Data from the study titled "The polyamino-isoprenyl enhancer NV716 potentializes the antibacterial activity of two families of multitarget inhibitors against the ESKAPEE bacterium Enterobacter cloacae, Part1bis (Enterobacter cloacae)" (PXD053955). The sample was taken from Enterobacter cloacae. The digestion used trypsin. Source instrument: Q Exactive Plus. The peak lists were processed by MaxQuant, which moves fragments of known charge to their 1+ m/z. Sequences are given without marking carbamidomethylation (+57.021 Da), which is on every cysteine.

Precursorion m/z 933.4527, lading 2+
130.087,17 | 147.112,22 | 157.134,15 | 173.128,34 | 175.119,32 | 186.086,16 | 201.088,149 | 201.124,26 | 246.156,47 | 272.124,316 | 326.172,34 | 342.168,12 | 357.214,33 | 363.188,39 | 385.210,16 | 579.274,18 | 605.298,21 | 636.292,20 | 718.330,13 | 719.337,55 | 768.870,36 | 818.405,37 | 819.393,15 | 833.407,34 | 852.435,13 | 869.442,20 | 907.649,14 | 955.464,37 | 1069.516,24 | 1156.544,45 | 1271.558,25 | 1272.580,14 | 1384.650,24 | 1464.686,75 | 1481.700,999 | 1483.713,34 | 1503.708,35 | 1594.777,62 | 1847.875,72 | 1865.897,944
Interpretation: AEALPLDSNHVNTEEAR
Certainty: secure
Modified residues: none
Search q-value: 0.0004
Fragment matches:
175.12  y1
201.09  b2
246.16  y2
272.12  b3
326.17  internal-PLD
357.21  a4
385.21  b4
605.30  y5
636.29  y11++
719.34  y6
818.41  y7
833.41  y15++
955.46  y8
1069.52  y9
1156.54  y10
1271.56  y11
1272.58  y11 isotope
1384.65  y12
1464.69  y13-NH3
1481.70  y13
1594.78  y14
1865.90  precursor